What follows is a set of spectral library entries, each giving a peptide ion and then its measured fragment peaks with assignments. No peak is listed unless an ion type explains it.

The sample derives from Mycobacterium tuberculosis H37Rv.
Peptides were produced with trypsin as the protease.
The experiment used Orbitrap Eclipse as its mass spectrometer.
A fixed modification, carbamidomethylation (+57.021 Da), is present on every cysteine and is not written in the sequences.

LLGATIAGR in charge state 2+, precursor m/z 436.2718
158.092	5	y1-NH3
175.119	24	y1
199.181	44	a2
227.176	8	b2
230.114	5	int. GAT
284.198	7	b3
286.149	5	y3-NH3
416.263	7	y4
500.284	54	y5-NH3
517.310	16	y5
588.348	9	y6
645.368	100	y7
758.453	17	y8
Est. probability: 99%